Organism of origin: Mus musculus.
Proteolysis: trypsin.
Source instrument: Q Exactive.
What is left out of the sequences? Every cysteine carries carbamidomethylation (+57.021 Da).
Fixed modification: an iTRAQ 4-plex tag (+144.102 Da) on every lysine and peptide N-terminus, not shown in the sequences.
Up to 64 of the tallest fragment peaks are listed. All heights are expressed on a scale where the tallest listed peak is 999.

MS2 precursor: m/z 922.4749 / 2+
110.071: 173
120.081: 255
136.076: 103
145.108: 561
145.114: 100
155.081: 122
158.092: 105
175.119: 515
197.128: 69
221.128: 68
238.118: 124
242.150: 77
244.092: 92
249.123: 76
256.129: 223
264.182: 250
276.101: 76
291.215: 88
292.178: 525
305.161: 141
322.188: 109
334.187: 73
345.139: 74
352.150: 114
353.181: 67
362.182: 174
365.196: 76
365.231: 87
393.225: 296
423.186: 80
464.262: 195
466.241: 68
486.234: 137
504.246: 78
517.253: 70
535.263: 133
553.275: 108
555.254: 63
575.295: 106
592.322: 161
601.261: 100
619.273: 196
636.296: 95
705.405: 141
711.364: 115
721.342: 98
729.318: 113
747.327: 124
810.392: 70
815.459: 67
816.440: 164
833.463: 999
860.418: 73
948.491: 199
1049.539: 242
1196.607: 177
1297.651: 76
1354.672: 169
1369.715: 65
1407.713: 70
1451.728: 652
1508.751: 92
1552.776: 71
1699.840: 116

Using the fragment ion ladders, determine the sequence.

Converting the precursor at m/z 922.4749 (2+) to neutral mass gives 1842.935 Da.

y ions, from the C-terminus, starting at water plus a proton (19.018):
y1 175.119: +156.101 = R
y2 322.188: +147.069 = F
y4 464.262: +142.074 = perhaps A + A
y5 592.322: +128.060 = Q
y6 705.405: +113.083 = L/I
y7 833.463: +128.058 = Q
y8 948.491: +115.028 = perhaps D
y9 1049.539: +101.048 = T
y10 1196.607: +147.068 = F
y11 1297.651: +101.044 = T
y12 1354.672: +57.021 = G
y14 1552.776: +198.104 = a mass that would fit P + T
From the end of the y ladder to the whole peptide (MH+): 291.17 = F with the terminal +144.10

b ladder as read from the N-terminus, with a proton (1.007) as the base:
b1 292.178: +291.171 = F with the terminal +144.10
b2 393.225: +101.047 = T
b? 1451.728: +1058.503 = a gap of unknown composition
From the last b ion up to MH+ less water: 374.20 = a gap of unknown composition

Across the two ladders, b 393.225 to the complement of y 1354.672: 97.05 = P
Across the two ladders, b 1451.728 to the complement of y 464.262: 71.04 = A
Across the two ladders, b 1451.728 to the complement of y 322.188: 71.03 = A

These steps get as far as FTPGTFT<gap 115.028>QLQAAFR, leaving the gaps open. L is written for L/I.

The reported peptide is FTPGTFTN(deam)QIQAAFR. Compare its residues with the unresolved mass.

115.028 Da is N(deam), whose residues add up to 115.027.
Total: 1842.939 Da calculated, 1842.935 Da from the precursor.

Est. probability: 99%
Peak identities: 175.119 [y1+], 322.188 [y2+], 464.262 [y4+], 592.322 [y5+], 705.405 [y6+], 833.463 [y7+], 948.491 [y8+], 1049.539 [y9+], 1196.607 [y10+], 1297.651 [y11+], 1354.672 [y12+], 1552.776 [y14+], 292.178 [b1+], 393.225 [b2+], 1451.728 [b12+], 158.092 [y1-NH3+], 305.161 [y2-NH3+], 575.295 [y5-NH3+], 816.440 [y7-NH3+], 264.182 [a1+], 365.231 [a2+], 155.081 [int(PG)], 221.128 [int(TF-CO)], 238.118 [int(TPG-H2O)], 242.150 [int(QI)], 244.092 [int(N(deam)Q)], 249.123 [int(TF)], 256.129 [int(TPG)], 345.139 [int(TN(deam)Q)], 504.246 [int(PGTFT)], 619.273 [int(PGTFTN(deam))], 120.081 [Imm-F], 145.108 [cleaved tag]